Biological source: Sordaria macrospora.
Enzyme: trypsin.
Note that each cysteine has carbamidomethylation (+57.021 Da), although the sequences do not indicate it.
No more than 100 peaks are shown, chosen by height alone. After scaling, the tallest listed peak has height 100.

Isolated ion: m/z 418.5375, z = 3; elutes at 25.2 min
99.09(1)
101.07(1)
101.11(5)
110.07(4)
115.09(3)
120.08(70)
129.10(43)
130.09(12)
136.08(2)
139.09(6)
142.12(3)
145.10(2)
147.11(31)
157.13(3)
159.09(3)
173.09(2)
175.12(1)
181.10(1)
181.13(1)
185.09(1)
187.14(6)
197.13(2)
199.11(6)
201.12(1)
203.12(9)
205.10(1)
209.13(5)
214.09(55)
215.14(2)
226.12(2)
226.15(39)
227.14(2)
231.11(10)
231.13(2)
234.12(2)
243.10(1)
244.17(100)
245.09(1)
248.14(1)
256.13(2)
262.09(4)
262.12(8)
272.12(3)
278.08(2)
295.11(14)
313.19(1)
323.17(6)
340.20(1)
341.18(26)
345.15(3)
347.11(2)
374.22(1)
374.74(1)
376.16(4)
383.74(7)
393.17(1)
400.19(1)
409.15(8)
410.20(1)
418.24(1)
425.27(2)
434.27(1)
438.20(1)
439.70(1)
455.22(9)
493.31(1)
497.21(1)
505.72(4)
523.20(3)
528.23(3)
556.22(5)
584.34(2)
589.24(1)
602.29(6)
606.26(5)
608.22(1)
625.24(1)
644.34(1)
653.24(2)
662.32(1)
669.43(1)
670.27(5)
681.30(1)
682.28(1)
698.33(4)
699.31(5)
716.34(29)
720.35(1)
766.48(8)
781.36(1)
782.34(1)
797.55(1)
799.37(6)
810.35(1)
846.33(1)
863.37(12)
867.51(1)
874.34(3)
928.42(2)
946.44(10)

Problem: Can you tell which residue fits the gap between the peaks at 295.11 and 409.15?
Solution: Observed 114.04, residue mass 114.04, matched to asparagine (N).

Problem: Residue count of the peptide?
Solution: Its length is 10 residues.

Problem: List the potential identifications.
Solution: FM[+15.9949]NFNPKDPK
Estimated probability: 99%

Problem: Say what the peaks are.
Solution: 147.11 y1, 244.17 y2, 584.34 y5, 295.11 b2, 409.15 b3, 556.22 b4, 670.27 b5, 505.72 b8++, 129.10 y1-H2O, 130.09 y1-NH3, 226.15 y2-H2O, 227.14 y2-NH3, 341.18 y3-H2O, 231.11 b2-CH4SO, 345.15 b3-CH4SO, 606.26 b5-CH4SO, 653.24 b5-NH3, 439.70 b7-NH3++, 946.44 b8-CH4SO, 497.21 b8-NH3++, 528.23 a4, 234.12 int. NF-CO, 262.09 int. M[+15.9949]N, 262.12 int. NF, 340.20 int. NPK, 376.16 int. NFN, 455.22 int. NPKD, 523.20 int. M[+15.9949]NFN, 101.11 Imm-K, 120.08 Imm-F

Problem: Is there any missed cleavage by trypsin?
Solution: 1, after K7.

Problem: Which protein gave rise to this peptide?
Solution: Transketolase (SMACR_04018, A0A8S8ZPE7), residues 48 to 57.

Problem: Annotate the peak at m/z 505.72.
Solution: The ion at m/z 505.72 is b8++, corresponding to the first 8 residues (FMNFNPKD), charge 2+.